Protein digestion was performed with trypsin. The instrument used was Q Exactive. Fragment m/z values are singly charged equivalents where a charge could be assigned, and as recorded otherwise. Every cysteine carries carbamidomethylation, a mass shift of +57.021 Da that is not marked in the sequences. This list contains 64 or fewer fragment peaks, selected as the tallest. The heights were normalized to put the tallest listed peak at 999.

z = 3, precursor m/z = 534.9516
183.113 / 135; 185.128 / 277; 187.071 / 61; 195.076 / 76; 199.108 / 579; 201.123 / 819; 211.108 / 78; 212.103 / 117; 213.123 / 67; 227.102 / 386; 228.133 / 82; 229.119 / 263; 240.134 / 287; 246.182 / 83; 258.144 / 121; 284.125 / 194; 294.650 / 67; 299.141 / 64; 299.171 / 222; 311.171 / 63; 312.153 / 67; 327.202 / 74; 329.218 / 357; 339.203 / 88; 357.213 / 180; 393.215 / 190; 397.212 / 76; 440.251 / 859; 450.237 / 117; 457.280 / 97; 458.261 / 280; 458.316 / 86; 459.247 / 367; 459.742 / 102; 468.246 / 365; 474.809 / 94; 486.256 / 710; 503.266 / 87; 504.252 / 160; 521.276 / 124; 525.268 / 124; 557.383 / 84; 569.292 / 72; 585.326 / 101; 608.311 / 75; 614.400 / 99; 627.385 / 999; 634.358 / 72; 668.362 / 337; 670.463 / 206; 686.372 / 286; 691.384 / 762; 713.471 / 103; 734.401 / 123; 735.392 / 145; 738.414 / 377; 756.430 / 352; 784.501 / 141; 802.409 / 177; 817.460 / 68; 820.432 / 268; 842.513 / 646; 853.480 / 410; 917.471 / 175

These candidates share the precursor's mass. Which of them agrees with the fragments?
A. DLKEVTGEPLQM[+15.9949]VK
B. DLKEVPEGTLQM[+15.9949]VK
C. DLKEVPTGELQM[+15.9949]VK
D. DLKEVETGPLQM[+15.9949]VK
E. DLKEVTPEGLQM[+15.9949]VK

Answer: E (DLKEVTPEGLQM[+15.9949]VK).

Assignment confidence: very high, 99%
Explained peaks:
y2: 246.182
y3: 393.215
y4: 521.276
y5: 634.358
y6: 691.384
y7: 820.432
y8: 917.471
y8++: 459.247
b2: 229.119
b3: 357.213
b4: 486.256
b5: 585.326
b6: 686.372
y4-CH4SO: 457.280
y4-H2O: 503.266
y4-NH3: 504.252
y6-CH4SO: 627.385
y7-CH4SO: 756.430
y7-H2O: 802.409
y8-CH4SO: 853.480
y8-H2O++: 450.237
b2-H2O: 211.108
b3-H2O: 339.203
b4-H2O: 468.246
b6-H2O: 668.362
a2: 201.123
a3: 329.218
a4: 458.261
EG internal: 187.071
TP internal: 199.108
PE internal: 227.102
KE-H2O internal: 240.134
KE internal: 258.144
PEG internal: 284.125
GLQ internal: 299.171
PEGLQ internal: 525.268